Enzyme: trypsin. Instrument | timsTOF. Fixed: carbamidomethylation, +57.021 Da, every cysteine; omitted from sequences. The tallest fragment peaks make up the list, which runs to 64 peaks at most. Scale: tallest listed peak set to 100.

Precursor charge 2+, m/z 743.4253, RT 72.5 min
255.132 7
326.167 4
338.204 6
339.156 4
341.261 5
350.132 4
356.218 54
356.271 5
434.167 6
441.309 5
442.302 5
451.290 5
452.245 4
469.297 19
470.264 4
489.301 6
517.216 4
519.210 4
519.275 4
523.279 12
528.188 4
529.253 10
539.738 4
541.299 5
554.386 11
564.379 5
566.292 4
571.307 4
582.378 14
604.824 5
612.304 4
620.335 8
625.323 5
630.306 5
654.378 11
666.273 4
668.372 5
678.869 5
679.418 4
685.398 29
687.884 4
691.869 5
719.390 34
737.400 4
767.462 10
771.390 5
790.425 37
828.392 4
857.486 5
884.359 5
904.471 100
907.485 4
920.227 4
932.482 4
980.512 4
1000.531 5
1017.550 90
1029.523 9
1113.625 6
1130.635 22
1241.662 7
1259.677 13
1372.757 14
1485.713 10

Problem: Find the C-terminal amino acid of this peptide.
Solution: That is lysine (K).

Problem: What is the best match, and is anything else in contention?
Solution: IIELLNATELTQK
Confidence in the match: 99%

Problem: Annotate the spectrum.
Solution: b3-H2O = 338.204 | b3 = 356.218 | b4-H2O = 451.290 | b4 = 469.297 | y4 = 489.301 | a5 = 554.386 | b5 = 582.378 | y6 = 719.390 | b7 = 767.462 | y7 = 790.425 | y8 = 904.471 | y9-NH3 = 1000.531 | y9 = 1017.550 | y10 = 1130.635 | y11-H2O = 1241.662 | y11 = 1259.677 | y12 = 1372.757

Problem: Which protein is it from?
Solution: Signal transducer and activator of transcription (STAT1, A0A3Q1ME65), residues 285 to 297.

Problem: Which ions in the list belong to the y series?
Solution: y4, y6, y7, y8, y9, y10, y11 and y12.